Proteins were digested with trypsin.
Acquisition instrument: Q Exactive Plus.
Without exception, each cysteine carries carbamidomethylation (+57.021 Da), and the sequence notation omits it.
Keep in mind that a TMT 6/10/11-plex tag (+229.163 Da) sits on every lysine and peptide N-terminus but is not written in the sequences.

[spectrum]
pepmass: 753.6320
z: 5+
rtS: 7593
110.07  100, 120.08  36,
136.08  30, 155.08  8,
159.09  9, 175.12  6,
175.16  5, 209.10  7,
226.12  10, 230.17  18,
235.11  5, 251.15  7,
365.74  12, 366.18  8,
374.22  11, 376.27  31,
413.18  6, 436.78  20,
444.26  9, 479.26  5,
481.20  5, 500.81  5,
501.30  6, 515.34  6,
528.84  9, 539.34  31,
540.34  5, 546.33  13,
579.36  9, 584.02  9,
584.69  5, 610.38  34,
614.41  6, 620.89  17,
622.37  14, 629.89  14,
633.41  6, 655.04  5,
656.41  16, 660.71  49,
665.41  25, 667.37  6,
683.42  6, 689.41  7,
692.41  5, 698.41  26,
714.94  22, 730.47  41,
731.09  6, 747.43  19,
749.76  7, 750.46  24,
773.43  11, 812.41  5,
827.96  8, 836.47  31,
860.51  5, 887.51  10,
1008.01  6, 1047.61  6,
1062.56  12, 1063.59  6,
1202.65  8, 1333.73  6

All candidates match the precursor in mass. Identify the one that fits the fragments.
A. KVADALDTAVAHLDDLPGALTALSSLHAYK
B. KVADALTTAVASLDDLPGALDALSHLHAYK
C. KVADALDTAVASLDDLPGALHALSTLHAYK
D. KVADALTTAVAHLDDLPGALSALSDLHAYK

Candidate D: KVADALTTAVAHLDDLPGALSALSDLHAYK. Looking at matched b and y ions, we get 8 for A, 13 for B, 8 for C and 24 for D.

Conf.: secure, 99%
Peak assignments: 110.07 -> imm. H, 660.71 -> b15(3+), 610.38 -> y3, 836.47 -> y14(2+), 376.27 -> y1, 539.34 -> y2, 136.08 -> imm. Y, 698.41 -> b16(3+), 665.41 -> b9(2+), 750.46 -> b11(2+), 714.94 -> b10(2+), 436.78 -> b4(2+), 747.43 -> y4, 230.17 -> cleaved tag, 620.89 -> b8-H2O(2+), 656.41 -> b9-H2O(2+), 622.37 -> b14(3+), 629.89 -> b8(2+), 546.33 -> b12(3+), 1062.56 -> y7, 773.43 -> b19(3+), 374.22 -> y4(2+), 226.12 -> internal PGA, 584.02 -> b13(3+), 579.36 -> b7(2+), 528.84 -> b6(2+), 155.08 -> internal PG, 366.18 -> internal HLD, 827.96 -> y14-NH3(2+), 251.15 -> internal HL, 749.76 -> b18(3+), 209.10 -> internal AH, 667.37 -> y10(2+), 1333.73 -> y10, 235.11 -> internal AY, 860.51 -> y5, 481.20 -> internal HLDD